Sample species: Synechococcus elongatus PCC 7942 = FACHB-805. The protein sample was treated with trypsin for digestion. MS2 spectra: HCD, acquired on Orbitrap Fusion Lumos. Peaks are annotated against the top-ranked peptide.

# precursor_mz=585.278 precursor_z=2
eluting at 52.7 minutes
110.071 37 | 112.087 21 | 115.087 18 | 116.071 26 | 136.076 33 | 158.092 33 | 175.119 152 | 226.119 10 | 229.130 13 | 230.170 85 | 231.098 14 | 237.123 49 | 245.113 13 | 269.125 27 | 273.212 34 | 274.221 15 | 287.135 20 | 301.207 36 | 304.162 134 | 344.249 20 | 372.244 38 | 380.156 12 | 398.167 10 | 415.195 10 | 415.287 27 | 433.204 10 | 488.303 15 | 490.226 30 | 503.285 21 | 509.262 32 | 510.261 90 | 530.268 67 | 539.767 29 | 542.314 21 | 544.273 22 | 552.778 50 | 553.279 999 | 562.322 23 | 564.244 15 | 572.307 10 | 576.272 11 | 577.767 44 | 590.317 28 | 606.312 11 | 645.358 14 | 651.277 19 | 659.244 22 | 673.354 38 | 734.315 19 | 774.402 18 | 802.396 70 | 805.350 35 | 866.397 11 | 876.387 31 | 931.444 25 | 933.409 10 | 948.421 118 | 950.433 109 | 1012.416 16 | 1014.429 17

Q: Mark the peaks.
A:
175.119 y1 +R
304.162 y2 +E
433.204 y3 +E
564.244 y4 +M
651.277 y5 +S
301.207 b1 +(+229.16)-A
372.244 b2 +A
606.312 b4 +M(+15.99)S
866.397 b6 +ME
158.092 y1-NH3
287.135 y2-NH3
415.195 y3-H2O
734.315 y6-CH4SO
805.350 y7-CH4SO
542.314 b4-CH4SO
673.354 b5-CH4SO
802.396 b6-CH4SO
931.444 b7-CH4SO
273.212 a1
344.249 a2
553.279 precursor-CH4SO++
576.272 precursor-H2O++
112.087 imm R-NH3
230.170 tag ion
274.221 a1 isotope

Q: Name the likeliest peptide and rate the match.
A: (+229.16)-AAM(+15.99)SMEER (confidence 85%); or (+229.16)-AAMSM(+15.99)EER (confidence 15%)
The fragments leave the site open.